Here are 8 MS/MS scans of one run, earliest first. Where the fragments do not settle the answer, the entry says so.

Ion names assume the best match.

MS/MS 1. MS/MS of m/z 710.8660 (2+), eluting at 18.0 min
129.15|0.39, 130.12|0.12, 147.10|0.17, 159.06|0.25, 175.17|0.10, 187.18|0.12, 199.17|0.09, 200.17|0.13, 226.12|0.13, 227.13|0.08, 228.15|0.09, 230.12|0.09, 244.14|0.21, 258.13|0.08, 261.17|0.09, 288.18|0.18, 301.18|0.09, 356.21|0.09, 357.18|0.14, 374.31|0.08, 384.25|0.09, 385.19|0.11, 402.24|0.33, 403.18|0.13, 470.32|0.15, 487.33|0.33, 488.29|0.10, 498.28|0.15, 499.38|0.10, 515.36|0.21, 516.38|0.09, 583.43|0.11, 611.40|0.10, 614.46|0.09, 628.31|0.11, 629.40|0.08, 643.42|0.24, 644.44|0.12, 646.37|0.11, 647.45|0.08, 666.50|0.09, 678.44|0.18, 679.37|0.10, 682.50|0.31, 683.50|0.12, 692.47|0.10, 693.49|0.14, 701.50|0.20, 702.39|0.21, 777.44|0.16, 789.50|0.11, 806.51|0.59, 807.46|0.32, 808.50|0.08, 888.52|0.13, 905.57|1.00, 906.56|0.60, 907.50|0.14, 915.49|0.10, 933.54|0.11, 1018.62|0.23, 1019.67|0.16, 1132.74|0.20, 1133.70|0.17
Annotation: [(147.10, "y1"), (261.17, "y2"), (487.33, "y4"), (643.42, "y5"), (806.51, "y6"), (905.57, "y7"), (1018.62, "y8"), (1132.74, "y9"), (159.06, "b2"), (288.18, "b3"), (402.24, "b4"), (515.36, "b5"), (614.46, "b6"), (777.44, "b7"), (933.54, "b8"), (129.15, "y1-H2O"), (470.32, "y4-NH3"), (789.50, "y6-NH3"), (888.52, "y7-NH3"), (384.25, "b4-H2O"), (385.19, "b4-NH3"), (498.28, "b5-NH3"), (915.49, "b8-H2O"), (374.31, "a4"), (701.50, "precursor-H2O^2"), (488.29, "y4+i"), (516.38, "b5+i"), (644.44, "y5+i"), (807.46, "y6+i"), (906.56, "y7+i"), (1019.67, "y8+i"), (1133.70, "y9+i")]
Peptide call: TGENIVYRPENK at M+1
Certainty: secure
Competing matches: n/a
Explained intensity: 65% | Residues the ladder does not order: T1-G2, P9-E10

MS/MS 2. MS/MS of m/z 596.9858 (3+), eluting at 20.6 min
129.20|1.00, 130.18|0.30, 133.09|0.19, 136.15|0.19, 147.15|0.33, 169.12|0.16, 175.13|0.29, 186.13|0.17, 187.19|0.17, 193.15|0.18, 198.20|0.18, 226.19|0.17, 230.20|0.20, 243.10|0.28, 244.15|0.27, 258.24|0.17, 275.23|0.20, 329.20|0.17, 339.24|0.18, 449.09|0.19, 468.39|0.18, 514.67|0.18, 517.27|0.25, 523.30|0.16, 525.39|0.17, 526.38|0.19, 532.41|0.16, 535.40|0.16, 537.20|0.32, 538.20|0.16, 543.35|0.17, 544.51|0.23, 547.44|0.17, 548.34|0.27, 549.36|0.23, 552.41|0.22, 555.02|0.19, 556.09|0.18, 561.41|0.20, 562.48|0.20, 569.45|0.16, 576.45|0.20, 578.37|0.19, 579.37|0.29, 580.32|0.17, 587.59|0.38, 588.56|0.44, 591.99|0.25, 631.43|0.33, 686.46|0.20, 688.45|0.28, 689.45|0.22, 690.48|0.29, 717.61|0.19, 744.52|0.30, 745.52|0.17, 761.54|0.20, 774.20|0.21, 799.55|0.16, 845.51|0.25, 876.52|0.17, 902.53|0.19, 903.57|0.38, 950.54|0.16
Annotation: [(147.15, "y1"), (275.23, "y2"), (576.45, "y5"), (690.48, "y6"), (761.54, "y7"), (876.52, "y8"), (552.41, "y10^2"), (717.61, "y13^2"), (774.20, "y14^2"), (243.10, "b2"), (686.46, "b6"), (799.55, "b7"), (258.24, "y2-NH3"), (339.24, "b3-NH3"), (129.20, "b1 or y1-H2O"), (543.35, "a5 or y10-H2O^2")]
Peptide call: [Carbamidomethyl]-ANLKSDLNDANSTIKK
Certainty: outside chance
Competing matches: ANLKSD[Carbamidomethyl]LNDANSTIKK [outside chance]; ANLK[Carbamidomethyl]SDLNDANSTIKK [outside chance]
Positional isomers that this scan does not fully resolve.

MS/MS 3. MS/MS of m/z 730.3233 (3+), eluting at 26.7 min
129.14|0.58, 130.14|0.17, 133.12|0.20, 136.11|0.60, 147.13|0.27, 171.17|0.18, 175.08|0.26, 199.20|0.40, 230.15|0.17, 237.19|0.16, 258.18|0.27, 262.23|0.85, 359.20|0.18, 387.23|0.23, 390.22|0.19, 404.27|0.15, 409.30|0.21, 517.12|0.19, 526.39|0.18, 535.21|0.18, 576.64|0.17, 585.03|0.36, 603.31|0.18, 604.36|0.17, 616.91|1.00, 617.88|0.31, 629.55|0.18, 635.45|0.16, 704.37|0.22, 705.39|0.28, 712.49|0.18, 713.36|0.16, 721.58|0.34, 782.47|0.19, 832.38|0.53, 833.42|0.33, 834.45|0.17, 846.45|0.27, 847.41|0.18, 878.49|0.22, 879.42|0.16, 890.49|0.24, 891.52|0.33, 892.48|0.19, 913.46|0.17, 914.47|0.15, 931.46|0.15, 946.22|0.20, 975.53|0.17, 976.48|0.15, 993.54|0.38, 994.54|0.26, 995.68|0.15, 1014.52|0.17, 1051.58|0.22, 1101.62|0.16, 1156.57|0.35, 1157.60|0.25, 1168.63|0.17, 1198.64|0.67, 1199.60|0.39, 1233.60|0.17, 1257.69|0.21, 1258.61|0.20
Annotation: [(147.13, "y1"), (635.45, "y5"), (878.49, "y7"), (993.54, "y8"), (1156.57, "y9"), (1257.69, "y10"), (629.55, "y10^2"), (946.22, "y16^2"), (199.20, "b2"), (832.38, "b8"), (931.46, "b9"), (129.14, "y1-H2O"), (975.53, "y8-H2O"), (913.46, "b9-H2O"), (171.17, "a2"), (258.18, "b5^2 or y2-NH3"), (136.11, "imm(Y)"), (833.42, "b8+i"), (994.54, "y8+i"), (1157.60, "y9+i"), (1258.61, "y10+i")]
Peptide call: TPVC[Carbamidomethyl]GSDDVTYDNEC[Carbamidomethyl]SLKK at M+1
Certainty: secure
Competing matches: n/a
Explained intensity: 36% | Residues the ladder does not order: T1-P2, C4-D8, N13-E14, C15-K18

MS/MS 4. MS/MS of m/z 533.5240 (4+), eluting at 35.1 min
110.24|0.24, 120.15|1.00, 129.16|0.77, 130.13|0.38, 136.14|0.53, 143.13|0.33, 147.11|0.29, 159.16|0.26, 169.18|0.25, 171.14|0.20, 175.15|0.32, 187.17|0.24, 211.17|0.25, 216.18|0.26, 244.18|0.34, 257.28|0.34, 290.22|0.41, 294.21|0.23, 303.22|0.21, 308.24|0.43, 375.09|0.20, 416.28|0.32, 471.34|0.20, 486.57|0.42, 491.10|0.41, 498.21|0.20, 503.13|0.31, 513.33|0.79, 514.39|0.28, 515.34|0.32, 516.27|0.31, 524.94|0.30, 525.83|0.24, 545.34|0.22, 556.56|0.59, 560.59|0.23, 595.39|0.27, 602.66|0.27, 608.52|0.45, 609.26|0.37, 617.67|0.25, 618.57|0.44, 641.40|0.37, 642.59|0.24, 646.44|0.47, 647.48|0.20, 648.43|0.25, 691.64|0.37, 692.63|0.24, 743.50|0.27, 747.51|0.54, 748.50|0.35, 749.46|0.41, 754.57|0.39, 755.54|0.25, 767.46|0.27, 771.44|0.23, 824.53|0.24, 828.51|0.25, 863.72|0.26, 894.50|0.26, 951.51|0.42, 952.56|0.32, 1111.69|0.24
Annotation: [(175.15, "y1"), (303.22, "y2"), (416.28, "y3"), (513.33, "y4"), (257.28, "y4^2"), (641.40, "y5"), (754.57, "y6"), (560.59, "y9^2"), (691.64, "y11^2"), (863.72, "y14^2"), (608.52, "y15^3"), (171.14, "b2"), (308.24, "b3"), (749.46, "b7"), (290.22, "b3-H2O"), (143.13, "a2"), (110.24, "imm(H)"), (120.15, "imm(F)"), (514.39, "y4+i")]
Peptide call: GIHPDDNFDDHIIKPIQR at M+1
Certainty: secure
Competing matches: n/a
Explained intensity: 34% | Residues the ladder does not order: G1-I2, D5-N7, F8-D9, D10-I12

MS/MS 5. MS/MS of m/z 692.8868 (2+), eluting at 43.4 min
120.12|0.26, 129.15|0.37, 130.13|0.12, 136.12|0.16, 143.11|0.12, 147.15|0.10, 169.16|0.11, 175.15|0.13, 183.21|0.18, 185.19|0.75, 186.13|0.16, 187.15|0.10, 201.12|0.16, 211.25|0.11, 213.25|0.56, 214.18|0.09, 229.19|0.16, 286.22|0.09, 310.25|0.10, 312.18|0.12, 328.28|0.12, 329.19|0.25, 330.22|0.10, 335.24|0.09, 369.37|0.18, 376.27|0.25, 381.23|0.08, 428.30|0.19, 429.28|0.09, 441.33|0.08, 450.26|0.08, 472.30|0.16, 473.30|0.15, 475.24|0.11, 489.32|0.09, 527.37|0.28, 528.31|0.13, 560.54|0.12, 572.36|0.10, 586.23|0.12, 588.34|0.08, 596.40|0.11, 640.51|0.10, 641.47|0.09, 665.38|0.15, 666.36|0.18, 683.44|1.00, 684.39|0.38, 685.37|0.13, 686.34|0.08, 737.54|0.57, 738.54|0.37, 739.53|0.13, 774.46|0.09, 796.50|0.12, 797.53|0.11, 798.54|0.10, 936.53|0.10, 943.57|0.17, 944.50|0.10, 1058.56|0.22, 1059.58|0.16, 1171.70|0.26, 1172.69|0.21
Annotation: [(147.15, "y1"), (335.24, "y3"), (472.30, "y4"), (796.50, "y7"), (943.57, "y8"), (1058.56, "y9"), (1171.70, "y10"), (213.25, "b2"), (441.33, "b4"), (588.34, "b5"), (129.15, "y1-H2O"), (665.38, "y6-H2O"), (666.36, "y6-NH3"), (185.19, "a2"), (586.23, "y5 or y10^2"), (120.12, "imm(F)"), (944.50, "y8+i"), (1059.58, "y9+i"), (1172.69, "y10+i")]
Peptide call: IVLDFIPNHTSK at M+1
Certainty: secure
Competing matches: n/a
Explained intensity: 35% | Residues the ladder does not order: I1-V2, I6-N8, T10-S11

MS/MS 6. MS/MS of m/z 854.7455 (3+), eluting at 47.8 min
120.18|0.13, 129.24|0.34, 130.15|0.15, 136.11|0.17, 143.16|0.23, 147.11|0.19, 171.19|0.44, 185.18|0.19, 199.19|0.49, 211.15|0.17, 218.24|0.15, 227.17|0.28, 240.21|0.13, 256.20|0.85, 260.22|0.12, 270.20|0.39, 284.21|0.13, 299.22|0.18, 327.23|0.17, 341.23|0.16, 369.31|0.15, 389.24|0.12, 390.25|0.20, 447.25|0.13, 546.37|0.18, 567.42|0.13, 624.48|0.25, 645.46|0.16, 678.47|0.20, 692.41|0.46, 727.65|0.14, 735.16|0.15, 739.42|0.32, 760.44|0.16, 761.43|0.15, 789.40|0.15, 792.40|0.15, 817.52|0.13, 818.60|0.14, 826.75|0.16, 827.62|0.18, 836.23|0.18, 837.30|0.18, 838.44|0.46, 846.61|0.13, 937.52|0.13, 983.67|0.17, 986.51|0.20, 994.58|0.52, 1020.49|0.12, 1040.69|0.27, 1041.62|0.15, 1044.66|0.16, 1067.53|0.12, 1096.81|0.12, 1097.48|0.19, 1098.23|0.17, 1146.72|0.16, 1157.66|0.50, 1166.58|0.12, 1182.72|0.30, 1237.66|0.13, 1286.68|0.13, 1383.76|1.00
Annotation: [(147.11, "y1"), (260.22, "y2"), (389.24, "y3"), (792.40, "y7"), (986.51, "y9"), (1040.69, "y18^2"), (1146.72, "y20^2"), (199.19, "b2"), (270.20, "b3"), (369.31, "b4"), (129.24, "y1-H2O"), (739.42, "b7-H2O"), (1020.49, "b19-H2O^2"), (171.19, "a2"), (1097.48, "y10-H2O or y19^2"), (120.18, "imm(F)")]
Peptide call: VVAVIDC[Carbamidomethyl]GEKFVEEGHSNSDEIK at M+1
Certainty: probable
Competing matches: n/a
Explained intensity: 26% | Residues the ladder does not order: D6-E14, G15-H16, S17-D20

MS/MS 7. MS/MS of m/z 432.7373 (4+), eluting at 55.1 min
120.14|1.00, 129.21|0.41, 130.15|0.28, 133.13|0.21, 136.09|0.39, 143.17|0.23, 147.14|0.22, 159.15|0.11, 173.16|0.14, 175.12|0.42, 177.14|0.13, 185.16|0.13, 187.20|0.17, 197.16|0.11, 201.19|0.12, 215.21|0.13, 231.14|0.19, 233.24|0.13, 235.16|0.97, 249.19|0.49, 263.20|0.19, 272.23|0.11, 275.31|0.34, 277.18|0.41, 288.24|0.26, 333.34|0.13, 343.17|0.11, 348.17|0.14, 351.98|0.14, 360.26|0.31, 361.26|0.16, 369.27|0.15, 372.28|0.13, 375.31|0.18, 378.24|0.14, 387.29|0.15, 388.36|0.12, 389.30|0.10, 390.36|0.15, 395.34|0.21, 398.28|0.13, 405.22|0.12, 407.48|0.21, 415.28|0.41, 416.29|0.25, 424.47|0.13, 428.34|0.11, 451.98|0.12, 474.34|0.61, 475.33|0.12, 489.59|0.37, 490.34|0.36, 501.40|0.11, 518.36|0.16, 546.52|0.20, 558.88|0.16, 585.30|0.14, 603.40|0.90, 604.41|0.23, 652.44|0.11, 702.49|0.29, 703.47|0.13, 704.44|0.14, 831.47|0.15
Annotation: [(147.14, "y1"), (275.31, "y2"), (390.36, "y3"), (518.36, "y4"), (702.49, "y6"), (351.98, "y6^2"), (831.47, "y7"), (489.59, "y8^2"), (546.52, "y9^2"), (277.18, "b2"), (378.24, "b3"), (129.21, "y1-H2O"), (372.28, "y3-H2O"), (360.26, "b3-H2O"), (249.19, "a2"), (428.34, "precursor-H2O^4"), (120.14, "imm(F)"), (136.09, "imm(Y)"), (703.47, "y6+i")]
Peptide call: YLTEELFEALKDKK at M+1
Certainty: secure
Competing matches: n/a
Explained intensity: 36% | Residues the ladder does not order: Y1-L2, A9-L10

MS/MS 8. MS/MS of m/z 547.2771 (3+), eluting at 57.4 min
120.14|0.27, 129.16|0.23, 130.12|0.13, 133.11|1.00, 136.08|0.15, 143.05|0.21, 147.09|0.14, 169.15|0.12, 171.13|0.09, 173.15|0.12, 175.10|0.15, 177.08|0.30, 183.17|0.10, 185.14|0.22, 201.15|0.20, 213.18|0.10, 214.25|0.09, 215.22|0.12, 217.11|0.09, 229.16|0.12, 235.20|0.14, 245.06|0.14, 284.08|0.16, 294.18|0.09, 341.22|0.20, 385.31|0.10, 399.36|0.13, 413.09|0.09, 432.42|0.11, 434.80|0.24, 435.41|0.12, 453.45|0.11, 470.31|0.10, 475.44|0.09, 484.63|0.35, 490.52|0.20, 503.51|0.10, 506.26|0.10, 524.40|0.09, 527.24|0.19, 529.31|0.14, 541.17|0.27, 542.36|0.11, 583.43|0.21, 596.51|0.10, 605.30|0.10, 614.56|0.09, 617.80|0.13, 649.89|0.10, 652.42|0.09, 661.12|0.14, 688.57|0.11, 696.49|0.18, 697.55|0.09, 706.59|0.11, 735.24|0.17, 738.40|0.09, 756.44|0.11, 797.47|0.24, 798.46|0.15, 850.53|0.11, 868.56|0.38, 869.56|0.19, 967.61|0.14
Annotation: [(147.09, "y1"), (341.22, "y2"), (171.13, "y2^2"), (470.31, "y3"), (583.43, "y4"), (696.49, "y5"), (797.47, "y6"), (868.56, "y7"), (434.80, "y7^2"), (967.61, "y8"), (484.63, "y8^2"), (541.17, "y9^2"), (529.31, "b10^2"), (129.16, "y1-H2O"), (169.15, "b2-H2O"), (697.55, "y5+i"), (798.46, "y6+i"), (869.56, "y7+i")]
Peptide call: EGDEELVATLLEH[Carbamidomethyl]K
Certainty: favoured
Competing matches: n/a

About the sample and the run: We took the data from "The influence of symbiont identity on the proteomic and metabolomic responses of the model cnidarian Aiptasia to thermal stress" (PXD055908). Species sampled: Exaiptasia diaphana. Conditions of this sample: material: host tissue fraction (symbionts removed). Protease: trypsin. Tandem mass spectra were obtained on Orbitrap Fusion Lumos by means of HCD fragmentation. MS2 resolution: low (0.5 m/z tolerance).